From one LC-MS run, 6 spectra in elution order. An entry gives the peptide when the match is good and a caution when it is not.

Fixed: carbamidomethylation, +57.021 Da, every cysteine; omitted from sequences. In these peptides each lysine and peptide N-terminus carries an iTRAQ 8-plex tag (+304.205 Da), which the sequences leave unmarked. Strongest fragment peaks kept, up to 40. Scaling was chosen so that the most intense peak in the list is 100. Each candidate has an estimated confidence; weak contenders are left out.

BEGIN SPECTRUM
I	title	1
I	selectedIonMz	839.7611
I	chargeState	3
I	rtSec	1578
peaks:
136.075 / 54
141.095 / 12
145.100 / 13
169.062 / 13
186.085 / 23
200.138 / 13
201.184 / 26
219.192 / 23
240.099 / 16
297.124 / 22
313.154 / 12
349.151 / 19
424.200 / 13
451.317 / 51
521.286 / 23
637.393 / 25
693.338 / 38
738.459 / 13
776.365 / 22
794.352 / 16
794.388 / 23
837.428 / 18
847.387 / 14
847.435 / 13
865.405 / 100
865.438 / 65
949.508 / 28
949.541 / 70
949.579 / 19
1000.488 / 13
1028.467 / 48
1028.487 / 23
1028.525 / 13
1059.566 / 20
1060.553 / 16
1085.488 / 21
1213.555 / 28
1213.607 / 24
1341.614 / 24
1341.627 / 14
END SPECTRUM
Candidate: SEGDTAYGQQVQPNTWK
Posterior probability: 99%
Next best: none in contention
Marked peaks: immonium Y 136.075 | int YGQ 349.151 | y1 451.317 | b2 521.286 | y2 637.393 | b4 693.338 | y3 738.459 | b5-H2O 776.365 | b5 794.388 | a6 837.428 | b6 865.405 | y5 949.541 | a7 1000.488 | b7 1028.487 | y6-NH3 1060.553 | b8 1085.488 | b9 1213.555 | b10 1341.627

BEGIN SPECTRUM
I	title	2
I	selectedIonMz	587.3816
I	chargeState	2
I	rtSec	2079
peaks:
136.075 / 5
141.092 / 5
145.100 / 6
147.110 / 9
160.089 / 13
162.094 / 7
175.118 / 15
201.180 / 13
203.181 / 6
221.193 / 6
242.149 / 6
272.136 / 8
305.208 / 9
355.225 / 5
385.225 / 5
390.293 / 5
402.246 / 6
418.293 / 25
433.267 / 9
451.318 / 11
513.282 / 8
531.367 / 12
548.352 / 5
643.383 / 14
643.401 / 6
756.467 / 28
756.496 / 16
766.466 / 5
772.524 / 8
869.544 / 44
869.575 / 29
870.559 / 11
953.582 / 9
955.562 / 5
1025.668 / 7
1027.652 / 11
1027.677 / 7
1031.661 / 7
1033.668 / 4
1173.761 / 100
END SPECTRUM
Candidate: IILQLNR
Posterior probability: 80%
Next best: LLLQLNR - 10%
The sequence fits with Ile and with Leu.
Marked peaks (top candidate): y1 175.118 | y2-NH3 272.136 | y3 402.246 | b1 418.293 | y5 643.383 | y6 756.467 | b4 772.524 | p 1173.761

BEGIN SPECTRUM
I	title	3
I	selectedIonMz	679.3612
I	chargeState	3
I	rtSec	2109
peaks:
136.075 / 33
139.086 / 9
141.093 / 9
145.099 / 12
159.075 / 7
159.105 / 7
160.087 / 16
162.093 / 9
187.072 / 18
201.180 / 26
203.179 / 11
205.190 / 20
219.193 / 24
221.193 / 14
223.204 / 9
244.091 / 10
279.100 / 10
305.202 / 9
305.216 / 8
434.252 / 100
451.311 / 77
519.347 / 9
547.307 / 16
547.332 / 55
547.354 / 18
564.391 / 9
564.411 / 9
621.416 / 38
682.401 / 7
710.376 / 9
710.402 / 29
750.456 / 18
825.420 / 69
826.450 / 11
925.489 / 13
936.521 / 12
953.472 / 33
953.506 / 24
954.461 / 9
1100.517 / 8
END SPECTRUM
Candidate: EIYDQFGEEGLK
Posterior probability: 99%
Next best: none in contention
Marked peaks: immonium Y 136.075 | int DQ 244.091 | b1 434.252 | y1 451.311 | a2 519.347 | b2 547.332 | y2 564.391 | y3 621.416 | a3 682.401 | b3 710.402 | y4 750.456 | b4 825.420 | y6 936.521 | b5 953.472

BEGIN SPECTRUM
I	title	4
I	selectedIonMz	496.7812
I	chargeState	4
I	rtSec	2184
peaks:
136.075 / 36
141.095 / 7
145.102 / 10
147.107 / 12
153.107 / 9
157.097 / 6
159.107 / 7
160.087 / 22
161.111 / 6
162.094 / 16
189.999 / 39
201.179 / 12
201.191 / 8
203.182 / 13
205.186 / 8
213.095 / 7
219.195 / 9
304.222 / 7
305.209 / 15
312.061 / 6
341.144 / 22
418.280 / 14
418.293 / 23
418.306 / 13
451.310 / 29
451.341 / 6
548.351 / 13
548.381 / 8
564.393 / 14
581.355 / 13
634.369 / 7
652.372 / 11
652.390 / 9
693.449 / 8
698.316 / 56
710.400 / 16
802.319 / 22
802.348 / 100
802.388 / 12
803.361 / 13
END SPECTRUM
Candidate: LYEPDQLQELK
Posterior probability: 99%
Next best: none in contention
Marked peaks: immonium Y 136.075 | intact tag 305.209 | int PDQ 341.144 | b1 418.293 | y1 451.310 | y2 564.393 | b2 581.355 | y3 693.449 | b3 710.400

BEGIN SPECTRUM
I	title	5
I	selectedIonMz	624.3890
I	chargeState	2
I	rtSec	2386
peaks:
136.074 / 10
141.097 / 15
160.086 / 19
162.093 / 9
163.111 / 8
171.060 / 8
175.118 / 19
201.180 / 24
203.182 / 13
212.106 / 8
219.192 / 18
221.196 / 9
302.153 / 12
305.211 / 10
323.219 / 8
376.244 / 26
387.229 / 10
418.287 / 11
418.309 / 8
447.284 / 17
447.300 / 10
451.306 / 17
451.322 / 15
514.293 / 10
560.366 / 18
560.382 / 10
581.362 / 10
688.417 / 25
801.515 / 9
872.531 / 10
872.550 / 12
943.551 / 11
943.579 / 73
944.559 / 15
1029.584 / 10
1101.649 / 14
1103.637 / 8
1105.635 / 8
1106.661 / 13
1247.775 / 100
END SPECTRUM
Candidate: AALPFGLVR
Posterior probability: 98%
Next best: none in contention
Marked peaks: y1 175.118 | intact tag 305.211 | b1 376.244 | b2 447.284 | b3 560.366 | y6 688.417 | y8 872.531 | p 1247.775

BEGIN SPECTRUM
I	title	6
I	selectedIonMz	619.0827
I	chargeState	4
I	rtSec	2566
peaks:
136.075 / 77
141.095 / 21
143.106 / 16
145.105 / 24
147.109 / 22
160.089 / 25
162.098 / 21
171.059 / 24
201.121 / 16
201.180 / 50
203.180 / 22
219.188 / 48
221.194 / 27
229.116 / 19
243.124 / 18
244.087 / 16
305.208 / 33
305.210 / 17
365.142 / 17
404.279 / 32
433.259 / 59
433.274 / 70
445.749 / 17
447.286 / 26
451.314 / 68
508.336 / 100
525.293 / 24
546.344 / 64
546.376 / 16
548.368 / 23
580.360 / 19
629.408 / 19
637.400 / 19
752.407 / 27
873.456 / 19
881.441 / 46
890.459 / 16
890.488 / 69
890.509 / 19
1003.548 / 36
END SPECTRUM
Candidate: QLTQDLLNSYIENEGK
Posterior probability: 90%
Next best: none in contention
Marked peaks: immonium Y 136.075 | intact tag 305.210 | int NSY 365.142 | b1 433.274 | y1 451.314 | y2 508.336 | b2 546.344 | b5-NH3 873.456 | b5 890.488 | b6 1003.548

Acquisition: Taxonomy: Mus musculus. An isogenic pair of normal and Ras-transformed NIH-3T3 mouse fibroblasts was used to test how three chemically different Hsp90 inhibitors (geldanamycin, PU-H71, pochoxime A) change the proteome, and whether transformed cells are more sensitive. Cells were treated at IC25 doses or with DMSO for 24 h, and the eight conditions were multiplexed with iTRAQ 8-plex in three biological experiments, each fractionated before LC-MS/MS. Sample details: material: cultured fibroblast cells; time: 24 h treatment; medium: DMEM with 10% fetal bovine serum; mixed in run: normal NIH-3T3 and Ras-transformed NIH-3T3 cells treated with vehicle (DMSO), geldanamycin, PU-H71 or pochoxime A. Peptides were produced with trypsin as the protease. Note that the instrument was TripleTOF 5600.